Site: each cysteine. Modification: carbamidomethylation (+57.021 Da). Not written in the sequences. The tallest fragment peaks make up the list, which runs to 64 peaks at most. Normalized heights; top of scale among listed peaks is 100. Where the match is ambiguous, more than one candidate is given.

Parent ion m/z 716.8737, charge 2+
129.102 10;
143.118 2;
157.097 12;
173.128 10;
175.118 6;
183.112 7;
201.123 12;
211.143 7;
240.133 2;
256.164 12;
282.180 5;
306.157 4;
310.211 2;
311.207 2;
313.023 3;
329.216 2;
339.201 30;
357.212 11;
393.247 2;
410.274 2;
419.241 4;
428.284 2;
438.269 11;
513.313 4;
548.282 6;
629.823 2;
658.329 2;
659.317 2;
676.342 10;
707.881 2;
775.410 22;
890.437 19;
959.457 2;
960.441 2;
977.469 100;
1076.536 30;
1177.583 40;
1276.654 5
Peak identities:
* 175.118 = y1 +R
* 306.157 = y2 +M
* 419.241 = y3 +L
* 548.282 = y4 +E
* 676.342 = y5 +Q
* 775.410 = y6 +V
* 890.437 = y7 +D
* 977.469 = y8 +S
* 1076.536 = y9 +V
* 1177.583 = y10 +T
* 1276.654 = y11 +V
* 157.097 = b2 +GV
* 256.164 = b3 +V
* 357.212 = b4 +T
* 659.317 = y5-17
* 959.457 = y8-18
* 960.441 = y8-17
* 629.823 = y11-18^2
* 339.201 = b4-18
* 438.269 = b5-18
* 129.102 = a2
* 329.216 = a4
* 173.128 = internal VT-28
* 183.112 = internal VT-18
* 201.123 = internal VT
Rank 1: GVVTVSDVQELMR
P(correct): 99%
Mods: none
Calculated mass: 1431.7392 Da
Precursor error: -4.4 ppm
Cleavages seen: 11 of 12
Precursor neutral mass: 1431.733 Da

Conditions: Biological source: Homo sapiens. Frag. method: HCD.